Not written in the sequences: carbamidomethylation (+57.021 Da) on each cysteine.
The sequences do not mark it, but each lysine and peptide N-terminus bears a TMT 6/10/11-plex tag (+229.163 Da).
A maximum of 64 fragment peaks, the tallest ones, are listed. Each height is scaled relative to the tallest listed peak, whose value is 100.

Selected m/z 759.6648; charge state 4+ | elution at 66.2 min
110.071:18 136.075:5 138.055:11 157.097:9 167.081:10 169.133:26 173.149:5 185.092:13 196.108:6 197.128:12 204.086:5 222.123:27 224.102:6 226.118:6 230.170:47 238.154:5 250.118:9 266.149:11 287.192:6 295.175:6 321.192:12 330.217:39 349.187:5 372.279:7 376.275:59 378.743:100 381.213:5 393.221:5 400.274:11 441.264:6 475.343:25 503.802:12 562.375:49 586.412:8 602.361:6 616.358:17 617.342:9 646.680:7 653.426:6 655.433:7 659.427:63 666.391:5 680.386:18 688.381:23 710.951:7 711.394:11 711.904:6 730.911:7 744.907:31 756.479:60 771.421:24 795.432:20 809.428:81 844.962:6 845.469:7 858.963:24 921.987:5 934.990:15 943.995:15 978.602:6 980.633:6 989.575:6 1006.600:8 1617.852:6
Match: GLPRPQQPQQEEVTS[Phospho]PVVPPSVK (confidence 85%); alternatively GLPRPQQPQQEEVT[Phospho]SPVVPPSVK (confidence 10%)
The fragments leave the site open.
Modifications: phosphorylation on S15
Chemical formula: C126[13C]8H222N33[15N]2O42P
Calculated mass: 3034.6258 Da
Explained intensity: 71%
Backbone bonds with an ion: 14 of 22
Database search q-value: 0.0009
Protein: Nuclear receptor-binding protein (NRBP1, Q9UHY1)
Residues: 408-430
Protein's organism: Homo sapiens
Observed mass: 3034.630 Da
Specificity: one end was not made by the enzyme
Order taken from the database: P3-R4, P5-Q7, P8-Q9, T14-V18
Interpreted peaks under the best match: int(PS-CO) (157.097); int(PS-H2O) (167.081); int(PV-CO) (169.133); int(PS) (185.092); int(PV) (197.128); int(PQ) (226.118); whole tag (230.170); b1+ (287.192); y4++ (330.217); a2+ (372.279); y1+ (376.275); y5++ (378.743); int(VPPS) (381.213); b2+ (400.274); y2+ (475.343); b7++ (503.802); y3+ (562.375); b9++ (616.358); b4+ (653.426); y4+ (659.427); b10++ (680.386); b11++ (744.907); y5+ (756.479); b12++ (809.428); b13++ (858.963); b15-H3PO4++ (943.995); a7+ (978.602); b7-NH3+ (989.575); b7+ (1006.600); b12+ (1617.852)

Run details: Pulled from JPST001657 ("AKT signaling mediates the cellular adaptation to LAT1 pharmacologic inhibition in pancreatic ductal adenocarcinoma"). The sample was taken from Homo sapiens. Protease: trypsin. Mass spectrometer: Q Exactive.